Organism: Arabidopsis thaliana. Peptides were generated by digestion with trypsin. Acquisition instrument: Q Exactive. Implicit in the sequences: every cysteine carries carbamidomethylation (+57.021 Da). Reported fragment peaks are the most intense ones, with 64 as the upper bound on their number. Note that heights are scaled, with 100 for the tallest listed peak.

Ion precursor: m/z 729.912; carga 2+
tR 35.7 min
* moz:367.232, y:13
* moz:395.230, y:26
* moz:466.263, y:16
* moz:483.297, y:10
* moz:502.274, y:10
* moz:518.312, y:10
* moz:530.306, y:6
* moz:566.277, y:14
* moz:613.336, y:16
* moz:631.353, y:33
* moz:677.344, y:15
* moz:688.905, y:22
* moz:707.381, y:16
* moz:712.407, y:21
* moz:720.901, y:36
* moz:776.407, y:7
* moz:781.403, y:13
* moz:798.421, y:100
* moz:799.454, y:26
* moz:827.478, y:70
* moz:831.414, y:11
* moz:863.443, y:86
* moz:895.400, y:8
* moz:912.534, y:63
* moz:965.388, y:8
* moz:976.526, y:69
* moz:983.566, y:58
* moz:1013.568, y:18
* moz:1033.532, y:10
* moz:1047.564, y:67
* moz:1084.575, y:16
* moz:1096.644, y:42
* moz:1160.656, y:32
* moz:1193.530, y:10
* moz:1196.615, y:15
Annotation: 863.443 -> y7 | 976.526 -> y8 | 1047.564 -> y9 | 912.534 -> y8-CH4SO | 983.566 -> y9-CH4SO | 1096.644 -> y10-CH4SO | 720.901 -> parent-H2O^2 | 1160.656 -> y10 | 395.230 -> b4-NH3 | 466.263 -> b5-NH3 | 677.344 -> y5 | 483.297 -> b5 | 776.407 -> y6 | 530.306 -> y4
Leading candidate: QGLLALSVM[+15.9949]QNLR (confidence 99%)
Molecular formula: C62H111N19O19S; Intensity explained: 54%; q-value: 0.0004; Stretches of unproven order: Q1-L3, Q10-R13